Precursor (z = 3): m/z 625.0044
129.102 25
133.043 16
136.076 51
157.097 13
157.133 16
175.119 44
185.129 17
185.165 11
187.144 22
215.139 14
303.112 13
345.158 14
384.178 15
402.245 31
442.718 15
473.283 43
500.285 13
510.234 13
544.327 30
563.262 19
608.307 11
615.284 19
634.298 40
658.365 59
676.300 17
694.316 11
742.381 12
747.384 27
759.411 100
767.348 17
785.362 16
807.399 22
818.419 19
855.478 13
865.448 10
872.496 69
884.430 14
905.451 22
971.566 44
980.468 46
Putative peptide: LAC[Carbamidomethyl]AAGASTVVLTNAAGGLR
Estimated confidence: 0.99
PTMs: carbamidomethylation on C3; Share of listed intensity explained: 57%; Backbone bonds with an ion: 10 of 19; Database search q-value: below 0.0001; Neutral mass: 1871.991 Da; Order taken from the database: L1-A2, A4-V10, G17-L19
Assignments:
mz,ion
175.119,y1
402.245,y4
473.283,y5
544.327,y6
658.365,y7
759.411,y8
872.496,y9
971.566,y10
185.129,b2
345.158,b3
742.381,y8-NH3
855.478,y9-NH3
785.362,b9-H2O
884.430,b10-H2O
157.133,a2
187.144,LT-CO internal
215.139,LT internal
303.112,AC[Carbamidomethyl]A internal
133.043,immonium C(cam)
Looks chimeric with: LHSGDPSLYSALAEQMR/3 at m/z 625.64, with b5 510.234, y4 563.262, y5 634.298, b7 694.316, y6 747.384, b8 807.399, y7 818.419, y8 905.451

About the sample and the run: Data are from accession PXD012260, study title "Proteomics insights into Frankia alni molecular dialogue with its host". The sample was obtained from Frankia alni ACN14a. Digest: trypsin. Data acquired on Q Exactive.